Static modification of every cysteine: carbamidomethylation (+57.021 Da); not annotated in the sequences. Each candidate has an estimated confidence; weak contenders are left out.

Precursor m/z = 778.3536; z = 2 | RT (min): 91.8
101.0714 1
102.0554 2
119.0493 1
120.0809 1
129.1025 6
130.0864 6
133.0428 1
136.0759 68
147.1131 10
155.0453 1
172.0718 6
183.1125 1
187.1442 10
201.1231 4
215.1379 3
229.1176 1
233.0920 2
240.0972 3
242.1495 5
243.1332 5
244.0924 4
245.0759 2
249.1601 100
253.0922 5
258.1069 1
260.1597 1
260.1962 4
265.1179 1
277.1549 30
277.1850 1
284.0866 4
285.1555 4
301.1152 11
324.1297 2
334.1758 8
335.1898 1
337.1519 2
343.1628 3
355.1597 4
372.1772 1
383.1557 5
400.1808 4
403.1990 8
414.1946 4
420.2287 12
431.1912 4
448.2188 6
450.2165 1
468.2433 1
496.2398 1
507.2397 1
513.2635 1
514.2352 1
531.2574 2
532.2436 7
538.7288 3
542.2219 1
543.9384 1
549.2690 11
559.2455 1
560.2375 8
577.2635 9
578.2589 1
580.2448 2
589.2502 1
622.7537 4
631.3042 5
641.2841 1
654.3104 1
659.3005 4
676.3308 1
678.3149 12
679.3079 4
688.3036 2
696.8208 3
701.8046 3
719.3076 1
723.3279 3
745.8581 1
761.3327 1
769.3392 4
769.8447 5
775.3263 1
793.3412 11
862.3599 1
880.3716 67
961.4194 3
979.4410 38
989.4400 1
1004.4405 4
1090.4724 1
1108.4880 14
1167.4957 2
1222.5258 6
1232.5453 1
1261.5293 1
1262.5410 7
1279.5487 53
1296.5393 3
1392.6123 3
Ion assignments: {"y1 +K": 147.1131, "y2 +L": 260.1962, "y3 +C": 420.2287, "y4 +E": 549.2690, "y5 +E": 678.3149, "y6 +D": 793.3412, "y7 +S": 880.3716, "y8 +V": 979.4410, "y9 +E": 1108.4880, "y10 +N": 1222.5258, "y11 +G": 1279.5487, "y12++ +L": 696.8208, "b2 +YL": 277.1549, "b3 +G": 334.1758, "b4 +N": 448.2188, "b5 +E": 577.2635, "b6 +V": 676.3308, "y1-H2O": 129.1025, "y1-NH3": 130.0864, "y3-NH3": 403.1990, "y4-H2O": 531.2574, "y4-NH3": 532.2436, "y6-H2O": 775.3263, "y7-H2O": 862.3599, "y9-H2O": 1090.4724, "y11-H2O": 1261.5293, "y12-NH3++": 688.3036, "b4-NH3": 431.1912, "b5-H2O": 559.2455, "b5-NH3": 560.2375, "b6-NH3": 659.3005, "a2": 249.1601, "parent-H2O++": 769.3392, "parent-NH3++": 769.8447, "internal GN": 172.0718, "internal EV-CO": 201.1231, "internal EV": 229.1176, "internal NE": 244.0924, "internal DE": 245.0759, "internal LGN": 285.1555, "internal GNE": 301.1152, "internal NEV": 343.1628, "internal GNEV": 400.1808, "immonium E": 102.0554, "immonium C(cam)": 133.0428, "immonium Y": 136.0759}
Possible identities:
  YLGNEVSDEECLK	0.99
Mass error: +3.5 ppm; Matched intensity: 81%; Organism: Homo sapiens; Measured neutral mass: 1554.693 Da

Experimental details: The specimen is from Homo sapiens. The method of fragmentation was HCD.